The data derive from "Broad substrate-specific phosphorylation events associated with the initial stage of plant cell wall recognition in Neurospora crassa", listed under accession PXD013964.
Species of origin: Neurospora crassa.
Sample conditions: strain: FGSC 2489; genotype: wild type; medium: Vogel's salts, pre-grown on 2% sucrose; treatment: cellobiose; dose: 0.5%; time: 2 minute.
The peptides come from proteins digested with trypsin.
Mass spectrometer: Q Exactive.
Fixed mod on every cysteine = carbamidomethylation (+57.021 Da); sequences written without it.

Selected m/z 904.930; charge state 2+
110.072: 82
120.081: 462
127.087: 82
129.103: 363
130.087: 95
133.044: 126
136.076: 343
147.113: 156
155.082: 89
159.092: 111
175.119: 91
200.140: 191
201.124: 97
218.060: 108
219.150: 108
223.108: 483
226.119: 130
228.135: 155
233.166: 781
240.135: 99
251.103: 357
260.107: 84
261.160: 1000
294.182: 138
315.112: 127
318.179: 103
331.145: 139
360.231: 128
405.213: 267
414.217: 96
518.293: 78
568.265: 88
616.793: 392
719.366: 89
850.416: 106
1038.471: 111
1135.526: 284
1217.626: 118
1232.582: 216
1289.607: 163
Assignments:
147.113	y1 +K
318.179	y3 +GN
405.213	y4 +S
518.293	y5 +I
719.366	y7 +NS
850.416	y8 +M
1038.471	y10 +GM
1135.526	y11 +P
568.265	y11++
1232.582	y12 +P
616.793	y12++
1289.607	y13 +G
261.160	b2 +IF
360.231	b3 +V
129.103	y1-H2O
130.087	y1-NH3
233.166	a2
127.087	int(GP-CO)
155.082	int(GP)
201.124	int(SI)
218.060	int(CG)
260.107	int(VC)
315.112	int(CGP)
120.081	immonium F
133.044	immonium C(cam)
Sequences that fit:
* IFVCGPPGMMNSISGNK: 0.98
Mods: only the fixed ones; Matched intensity: 68%; Backbone bonds with an ion: 12 of 16; Protein: NADH-cytochrome b5 reductase 2 (mcr-1, Q7SFY2); Protein's organism: Neurospora crassa; Observed mass: 1807.845 Da; Residues whose order the peaks leave open: I1-F2, G8-M9, N11-S12, G15-N16